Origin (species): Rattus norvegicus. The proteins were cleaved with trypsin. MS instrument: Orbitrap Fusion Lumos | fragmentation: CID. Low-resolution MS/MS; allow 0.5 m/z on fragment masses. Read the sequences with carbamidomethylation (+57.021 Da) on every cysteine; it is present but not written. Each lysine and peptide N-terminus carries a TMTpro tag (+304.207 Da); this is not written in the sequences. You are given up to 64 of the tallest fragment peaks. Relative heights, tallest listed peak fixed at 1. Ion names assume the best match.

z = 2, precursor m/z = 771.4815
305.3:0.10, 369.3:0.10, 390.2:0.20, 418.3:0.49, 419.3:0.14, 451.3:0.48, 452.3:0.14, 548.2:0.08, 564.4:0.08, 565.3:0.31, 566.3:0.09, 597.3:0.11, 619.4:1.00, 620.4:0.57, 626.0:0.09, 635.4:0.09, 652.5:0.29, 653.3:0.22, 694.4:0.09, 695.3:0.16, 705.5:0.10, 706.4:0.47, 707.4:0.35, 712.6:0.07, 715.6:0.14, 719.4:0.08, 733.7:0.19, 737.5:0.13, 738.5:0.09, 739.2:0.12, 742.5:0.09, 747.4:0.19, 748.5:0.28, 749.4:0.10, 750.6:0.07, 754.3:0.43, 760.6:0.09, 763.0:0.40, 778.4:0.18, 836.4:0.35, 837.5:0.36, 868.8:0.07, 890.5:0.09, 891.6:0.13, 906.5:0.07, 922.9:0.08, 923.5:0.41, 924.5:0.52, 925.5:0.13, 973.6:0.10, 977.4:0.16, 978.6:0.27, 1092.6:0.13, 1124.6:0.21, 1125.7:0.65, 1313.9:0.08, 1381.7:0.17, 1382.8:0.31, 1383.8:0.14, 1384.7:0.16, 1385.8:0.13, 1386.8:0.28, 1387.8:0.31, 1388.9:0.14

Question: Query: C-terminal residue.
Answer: K = lysine.

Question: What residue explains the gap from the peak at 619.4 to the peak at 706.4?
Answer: The step is 87.0; serine (S) has residue mass 87.0 and matches it.

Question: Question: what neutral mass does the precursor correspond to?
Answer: Using (m/z − 1.00728) × 2, the mass is 1540.948 Da.

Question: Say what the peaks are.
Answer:
390.2	a1
418.3	b1
419.3	b1 M+1
451.3	y1
452.3	y1 M+1
565.3	b2
566.3	b2 M+1
619.4	y3
652.5	b3
706.4	y4
747.4	b4-H2O
836.4	b5
890.5	y6
906.5	b6-NH3
923.5	b6
1124.6	y8

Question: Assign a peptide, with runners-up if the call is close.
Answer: IFSIASPAK - 99%

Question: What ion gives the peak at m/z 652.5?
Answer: The m/z 652.5 peak is b3, meaning the first 3 residues (IFS), charge 1+.

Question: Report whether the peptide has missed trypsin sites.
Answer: Missed sites: 0.

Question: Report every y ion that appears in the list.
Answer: y1, y3, y4, y6 and y8.